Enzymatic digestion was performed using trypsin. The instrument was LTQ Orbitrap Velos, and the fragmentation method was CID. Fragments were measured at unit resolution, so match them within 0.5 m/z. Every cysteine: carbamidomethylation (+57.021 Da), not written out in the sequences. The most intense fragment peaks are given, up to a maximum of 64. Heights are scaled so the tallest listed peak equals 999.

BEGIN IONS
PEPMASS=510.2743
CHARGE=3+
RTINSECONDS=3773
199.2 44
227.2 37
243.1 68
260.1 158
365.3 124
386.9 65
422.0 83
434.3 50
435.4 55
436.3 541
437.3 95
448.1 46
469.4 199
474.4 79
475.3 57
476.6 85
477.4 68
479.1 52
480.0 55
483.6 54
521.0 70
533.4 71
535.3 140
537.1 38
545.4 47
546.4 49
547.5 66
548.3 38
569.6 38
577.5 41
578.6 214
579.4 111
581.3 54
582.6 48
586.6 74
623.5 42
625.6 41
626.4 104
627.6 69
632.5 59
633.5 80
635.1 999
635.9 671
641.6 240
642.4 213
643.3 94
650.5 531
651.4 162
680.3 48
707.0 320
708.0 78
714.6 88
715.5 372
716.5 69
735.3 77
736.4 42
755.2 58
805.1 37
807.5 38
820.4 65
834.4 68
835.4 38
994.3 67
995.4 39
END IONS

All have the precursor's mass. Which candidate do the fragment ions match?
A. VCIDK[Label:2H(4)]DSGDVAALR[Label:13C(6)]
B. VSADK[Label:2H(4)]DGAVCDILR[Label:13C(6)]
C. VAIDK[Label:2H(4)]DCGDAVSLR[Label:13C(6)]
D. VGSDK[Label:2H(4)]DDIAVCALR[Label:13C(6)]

Pick A, VCIDK[Label:2H(4)]DSGDVAALR[Label:13C(6)]. Compare the matched b and y ions: 14 for A, 3 for B, 4 for C and 5 for D.

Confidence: 0.99
Fragment assignments: y12++ = 635.1, y4 = 436.3, y6 = 650.5, y13++ = 715.5, y11++ = 578.6, y6 isotope = 651.4, b2 = 260.1, y5 = 535.3, y3 = 365.3, y12-H2O++ = 626.4, y4 isotope = 437.3, b6 = 735.3, b9 = 994.3, b6 isotope = 736.4, b9 isotope = 995.4